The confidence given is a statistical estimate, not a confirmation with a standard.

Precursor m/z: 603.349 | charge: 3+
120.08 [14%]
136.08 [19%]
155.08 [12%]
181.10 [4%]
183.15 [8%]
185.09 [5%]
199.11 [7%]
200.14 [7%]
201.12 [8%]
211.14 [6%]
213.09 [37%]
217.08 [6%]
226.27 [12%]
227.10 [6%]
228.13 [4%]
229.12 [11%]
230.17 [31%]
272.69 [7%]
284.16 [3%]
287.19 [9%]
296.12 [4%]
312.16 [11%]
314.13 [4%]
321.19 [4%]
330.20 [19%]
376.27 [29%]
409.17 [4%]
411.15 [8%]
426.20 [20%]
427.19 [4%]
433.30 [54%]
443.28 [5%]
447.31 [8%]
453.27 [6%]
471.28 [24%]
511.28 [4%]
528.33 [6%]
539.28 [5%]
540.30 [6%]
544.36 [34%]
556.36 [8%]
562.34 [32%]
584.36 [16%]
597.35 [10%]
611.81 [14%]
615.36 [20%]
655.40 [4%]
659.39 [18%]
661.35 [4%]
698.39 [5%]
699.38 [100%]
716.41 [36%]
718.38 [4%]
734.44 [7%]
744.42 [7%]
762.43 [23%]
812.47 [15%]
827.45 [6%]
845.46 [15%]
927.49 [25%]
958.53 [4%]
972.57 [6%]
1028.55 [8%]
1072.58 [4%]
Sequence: [TMT6plex]-AVGASFPLYEPAK[TMT6plex], secure
Modifications: a TMT 6/10/11-plex tag on the N-terminus and a TMT 6/10/11-plex tag on K13
Formula: C80[13C]8H136N16[15N]2O22
Share of listed intensity explained: 25%
Cleavages seen: 7 of 12
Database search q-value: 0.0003
Protein: Proliferation marker protein Ki-67 (MKI67, P46013)
Order taken from the database: A1-A4, P7-L8, Y9-E10
Assigned peaks: y3 at 544.36, tag ion at 230.17, y1 at 376.27, b6 at 762.43, b5 at 615.36, imm. Y at 136.08, imm. F at 120.08, y2 at 447.31, b6-H2O at 744.42, a6 at 734.44, y3++ at 272.69, b8 at 972.57, b4 at 528.33, internal VGA at 228.13, y4-H2O at 655.40

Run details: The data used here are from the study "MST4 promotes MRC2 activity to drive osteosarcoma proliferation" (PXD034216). Taxonomy: Homo sapiens. Experimental condition: strain: SaOS-2; material: osteosarcoma cells; tmt mix: MST4 overexpression and empty vector control, three replicates each. Proteolytic enzyme: trypsin. Instrument: Orbitrap Fusion; fragmentation: HCD.